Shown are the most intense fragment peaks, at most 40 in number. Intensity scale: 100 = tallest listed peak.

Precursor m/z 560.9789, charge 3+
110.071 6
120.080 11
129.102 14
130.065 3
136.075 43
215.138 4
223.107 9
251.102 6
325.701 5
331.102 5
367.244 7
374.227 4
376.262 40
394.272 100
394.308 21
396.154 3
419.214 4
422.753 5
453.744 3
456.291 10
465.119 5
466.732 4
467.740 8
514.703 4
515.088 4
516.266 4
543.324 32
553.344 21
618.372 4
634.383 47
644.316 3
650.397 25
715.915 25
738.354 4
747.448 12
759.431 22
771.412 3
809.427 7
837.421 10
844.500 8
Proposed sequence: YSYPARVPPPPPIAR (prob. 0.99)
Monoisotopic mass: 1679.9148 Da
Mass error: +0.1 ppm
Share of listed intensity explained: 52%
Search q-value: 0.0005
Source protein: Heterogeneous nuclear ribonucleoproteins C1/C2 (HNRNPC, P07910)
Organism: Homo sapiens
Neutral mass: 1679.915 Da
Residues the ladder does not order: P4-R6, P12-R15
What each peak is:
* 456.291 = y4
* 553.344 = y5 +P
* 650.397 = y6 +P
* 325.701 = y6^2
* 747.448 = y7 +P
* 374.227 = y7^2
* 844.500 = y8 +P
* 422.753 = y8^2
* 634.383 = y12^2
* 715.915 = y13^2 +Y
* 759.431 = y14^2 +S
* 251.102 = b2 +YS
* 738.354 = b6
* 837.421 = b7 +V
* 419.214 = b7^2
* 467.740 = b8^2 +P
* 516.266 = b9^2 +P
* 396.154 = b3-18
* 223.107 = a2
* 809.427 = a7
* 618.372 = int(PARVPP)
* 136.075 = immonium Y

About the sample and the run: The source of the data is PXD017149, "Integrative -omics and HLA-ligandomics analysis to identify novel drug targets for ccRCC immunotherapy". The biological material was derived from Homo sapiens. The samples were not digested with a protease. Precursors were fragmented using HCD; instrument: LTQ Orbitrap.